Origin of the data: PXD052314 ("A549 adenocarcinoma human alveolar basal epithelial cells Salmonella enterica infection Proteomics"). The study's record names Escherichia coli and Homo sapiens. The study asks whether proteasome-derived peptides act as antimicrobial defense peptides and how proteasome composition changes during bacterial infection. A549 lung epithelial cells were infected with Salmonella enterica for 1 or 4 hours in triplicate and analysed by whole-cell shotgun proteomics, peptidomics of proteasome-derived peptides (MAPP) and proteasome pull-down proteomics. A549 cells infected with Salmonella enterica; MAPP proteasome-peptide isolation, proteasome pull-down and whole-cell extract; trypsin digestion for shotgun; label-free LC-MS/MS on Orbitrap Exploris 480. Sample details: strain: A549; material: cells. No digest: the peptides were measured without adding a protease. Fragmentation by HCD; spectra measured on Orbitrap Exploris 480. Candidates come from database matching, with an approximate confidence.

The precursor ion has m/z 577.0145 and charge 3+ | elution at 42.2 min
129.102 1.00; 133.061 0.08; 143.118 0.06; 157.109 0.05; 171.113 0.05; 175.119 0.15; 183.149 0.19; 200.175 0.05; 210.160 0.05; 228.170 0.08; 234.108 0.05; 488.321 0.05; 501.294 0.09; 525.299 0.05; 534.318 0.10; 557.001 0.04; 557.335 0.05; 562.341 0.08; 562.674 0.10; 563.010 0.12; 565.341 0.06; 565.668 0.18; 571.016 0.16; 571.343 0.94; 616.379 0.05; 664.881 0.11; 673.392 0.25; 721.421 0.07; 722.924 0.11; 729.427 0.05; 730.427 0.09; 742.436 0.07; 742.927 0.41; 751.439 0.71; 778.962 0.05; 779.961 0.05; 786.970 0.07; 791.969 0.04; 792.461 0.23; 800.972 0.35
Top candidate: KVGVNGFGRIGRLVTR - strong, 90%
PTMs: none; Precursor mass error: -3.1 ppm; Cleavages seen: 6 of 15; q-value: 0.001; Protein: Glyceraldehyde-3-phosphate dehydrogenase (GAPDH, P04406)
Ion assignments: 175.119 y1, 488.321 y4, 673.392 y12^2, 722.924 y13^2, 751.439 y14^2, 501.294 y14^3, 800.972 y15^2, 534.318 y15^3, 228.170 b2, 157.109 y1-H2O, 664.881 y12-NH3^2, 742.436 y14-H2O^2, 742.927 y14-NH3^2, 791.969 y15-H2O^2, 792.461 y15-NH3^2, 210.160 b2-H2O, 200.175 a2, 571.016 precursor-H2O^3, 571.343 precursor-NH3^3, 143.118 IG-CO internal, 171.113 IG internal